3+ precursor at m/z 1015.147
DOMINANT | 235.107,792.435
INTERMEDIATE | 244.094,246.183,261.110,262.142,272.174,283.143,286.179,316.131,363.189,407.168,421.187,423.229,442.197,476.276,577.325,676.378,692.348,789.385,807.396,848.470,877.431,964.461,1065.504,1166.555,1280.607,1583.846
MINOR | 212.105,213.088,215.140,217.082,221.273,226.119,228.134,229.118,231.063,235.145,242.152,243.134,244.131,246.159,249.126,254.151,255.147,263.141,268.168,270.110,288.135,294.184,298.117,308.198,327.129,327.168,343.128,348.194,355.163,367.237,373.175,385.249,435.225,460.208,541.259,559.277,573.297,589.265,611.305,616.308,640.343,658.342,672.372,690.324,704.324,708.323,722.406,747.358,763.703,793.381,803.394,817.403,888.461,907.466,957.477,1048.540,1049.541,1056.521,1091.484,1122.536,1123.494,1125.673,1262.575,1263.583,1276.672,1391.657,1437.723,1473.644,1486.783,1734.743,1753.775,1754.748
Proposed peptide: AYLSGDTVVVSVVDDDQNTTSGQDTLTDK
Estimated confidence: near certain
Modified residues: none
Calculated mass: 3042.4153 Da
Bond coverage: 15 of 28
Fragment ions: 235.107 b2, 244.131 y2-18, 262.142 y2, 268.168 internal VVS-18, 286.179 internal VVS, 348.194 b3, 363.189 y3, 373.175 internal LSGD, 385.249 internal VVVS, 435.225 b4, 476.276 y4, 577.325 y5, 589.265 b6-18, 692.348 y6, 708.323 b7, 789.385 b8-18, 803.394 y7-17, 807.396 b8, 877.431 y8, 888.461 b9-18, 964.461 y9, 1065.504 y10, 1166.555 y11, 1262.575 y12-18, 1263.583 y12-17, 1280.607 y12

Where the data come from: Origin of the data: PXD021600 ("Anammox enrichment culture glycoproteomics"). Species in the dataset: Candidatus Kuenenia stuttgartensis and Candidatus Brocadia sapporoensis. Sample details: material: enrichment culture biomass. Proteolysis was carried out with trypsin. The spectra come from Q Exactive, and fragmentation was by HCD.